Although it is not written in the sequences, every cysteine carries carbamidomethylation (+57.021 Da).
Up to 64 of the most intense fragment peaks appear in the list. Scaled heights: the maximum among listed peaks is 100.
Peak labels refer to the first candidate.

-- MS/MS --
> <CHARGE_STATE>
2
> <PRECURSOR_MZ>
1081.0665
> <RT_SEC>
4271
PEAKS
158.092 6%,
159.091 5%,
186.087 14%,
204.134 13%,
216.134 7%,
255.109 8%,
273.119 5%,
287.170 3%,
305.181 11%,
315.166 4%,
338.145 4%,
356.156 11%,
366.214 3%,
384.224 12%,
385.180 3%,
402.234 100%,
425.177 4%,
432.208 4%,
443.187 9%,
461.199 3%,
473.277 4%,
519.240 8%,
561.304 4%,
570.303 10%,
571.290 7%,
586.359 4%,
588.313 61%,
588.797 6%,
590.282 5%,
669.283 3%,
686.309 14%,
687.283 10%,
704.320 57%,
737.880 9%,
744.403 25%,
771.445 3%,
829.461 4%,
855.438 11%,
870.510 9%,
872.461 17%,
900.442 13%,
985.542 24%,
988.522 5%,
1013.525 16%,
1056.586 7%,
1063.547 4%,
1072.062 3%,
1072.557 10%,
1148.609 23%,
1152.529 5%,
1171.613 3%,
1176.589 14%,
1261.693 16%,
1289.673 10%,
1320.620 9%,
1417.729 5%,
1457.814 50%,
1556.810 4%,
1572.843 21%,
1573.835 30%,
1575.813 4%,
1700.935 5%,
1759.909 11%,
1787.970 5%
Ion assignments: 204.134 -> y2+ +GK, 305.181 -> y3+ +T, 402.234 -> y4+ +P, 588.313 -> y5+ +W, 744.403 -> y7+ +GV, 872.461 -> y8+ +Q, 985.542 -> y9+ +I, 1148.609 -> y10+ +Y, 1261.693 -> y11+ +L, 1457.814 -> y13+ +PV, 1572.843 -> y14+ +D, 1700.935 -> y15+ +K, 1787.970 -> y16+ +S, 988.522 -> y18++ +ST, 186.087 -> b2+ +NA, 273.119 -> b3+ +S, 461.199 -> b5+ +TS, 704.320 -> b7+ +KD, 900.442 -> b9+ +PV, 1013.525 -> b10+ +L, 1176.589 -> b11+ +Y, 588.797 -> b11++, 1289.673 -> b12+ +I, 1417.729 -> b13+ +Q, 737.880 -> b14++ +G, 1759.909 -> b16+ +VW, 287.170 -> y3-H2O+, 384.224 -> y4-H2O+, 570.303 -> y5-H2O+, 855.438 -> y8-NH3+, 255.109 -> b3-H2O+, 356.156 -> b4-H2O+, 443.187 -> b5-H2O+, 686.309 -> b7-H2O+, 158.092 -> a2+, 1072.062 -> prec-H2O++, 1072.557 -> prec-NH3++, 216.134 -> int SK, 432.208 -> int TSKD, 473.277 -> int PVLY, 586.359 -> int PVLYI, 159.091 -> W immonium, 1573.835 -> y14+ M+1
Proposed peptide: NASTSKDPVLYIQGVWPTGK, secure, 99%
Mods: none; Precursor mass error: -1.4 ppm; Intensity explained: 87%; Cleavages seen: 16 of 19; From protein: Probable periplasmic serine endoprotease DegP-like (htrA, D8DWJ3); Location: 462-481; Taxon: Segatella baroniae; Order not fixed by the main ion series: N1-A2, P8-V9, G19-K20

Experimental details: In terms of species, the sample is from Segatella baroniae B14. Experimental condition: strain: B14; material: cells; medium: M2-B. Proteolysis: trypsin. MS/MS on Q Exactive HF, fragmentation by HCD.